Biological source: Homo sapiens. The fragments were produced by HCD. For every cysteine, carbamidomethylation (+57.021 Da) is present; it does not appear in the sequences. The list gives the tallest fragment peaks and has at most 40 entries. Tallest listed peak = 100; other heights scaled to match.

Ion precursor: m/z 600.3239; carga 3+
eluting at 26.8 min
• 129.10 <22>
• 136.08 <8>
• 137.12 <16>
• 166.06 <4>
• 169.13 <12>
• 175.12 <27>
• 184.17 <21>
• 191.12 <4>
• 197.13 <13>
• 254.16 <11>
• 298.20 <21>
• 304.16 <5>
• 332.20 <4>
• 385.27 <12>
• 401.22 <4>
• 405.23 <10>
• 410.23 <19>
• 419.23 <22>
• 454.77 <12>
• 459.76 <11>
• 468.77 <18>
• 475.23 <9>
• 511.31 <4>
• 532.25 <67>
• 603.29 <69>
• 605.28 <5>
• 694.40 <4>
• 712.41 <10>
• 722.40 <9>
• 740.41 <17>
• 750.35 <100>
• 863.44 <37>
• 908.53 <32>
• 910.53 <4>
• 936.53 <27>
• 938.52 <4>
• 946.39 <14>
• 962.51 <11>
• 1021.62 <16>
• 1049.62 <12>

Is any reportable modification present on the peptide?
The answer is no.

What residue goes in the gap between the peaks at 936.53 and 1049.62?
It works out to 113.09, which fits leucine or isoleucine (L/I) (residue mass 113.08).

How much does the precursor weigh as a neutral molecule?
1797.950 Da = 3 × (m/z − 1.00728).

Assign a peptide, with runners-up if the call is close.
RPKPSSSPVIFAGGQDR (prob. 99%)

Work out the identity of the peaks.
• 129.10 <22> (none)
• 136.08 <8> (none)
• 137.12 <16> (none)
• 166.06 <4> (none)
• 169.13 <12> (int PV-28)
• 175.12 <27> (y1)
• 184.17 <21> (none)
• 191.12 <4> (none)
• 197.13 <13> (int PV)
• 254.16 <11> (b2)
• 298.20 <21> (none)
• 304.16 <5> (none)
• 332.20 <4> (int IFA)
• 385.27 <12> (none)
• 401.22 <4> (none)
• 405.23 <10> (none)
• 410.23 <19> (b8-18^2)
• 419.23 <22> (b8^2)
• 454.77 <12> (none)
• 459.76 <11> (b9-18^2)
• 468.77 <18> (b9^2)
• 475.23 <9> (y4)
• 511.31 <4> (none)
• 532.25 <67> (y5)
• 603.29 <69> (y6)
• 605.28 <5> (none)
• 694.40 <4> (none)
• 712.41 <10> (a7)
• 722.40 <9> (b7-18)
• 740.41 <17> (b7)
• 750.35 <100> (y7)
• 863.44 <37> (y8)
• 908.53 <32> (a9)
• 910.53 <4> (none)
• 936.53 <27> (b9)
• 938.52 <4> (none)
• 946.39 <14> (none)
• 962.51 <11> (y9)
• 1021.62 <16> (a10)
• 1049.62 <12> (b10)

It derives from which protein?
Poly(rC)-binding protein 2 (PCBP2, Q15366), residues 183 to 199.

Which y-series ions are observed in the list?
y1, y4, y5, y6, y7, y8 and y9.

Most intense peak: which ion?
The annotation at m/z 750.35 is y7, which stands for the last 7 residues (FAGGQDR), charge 1+.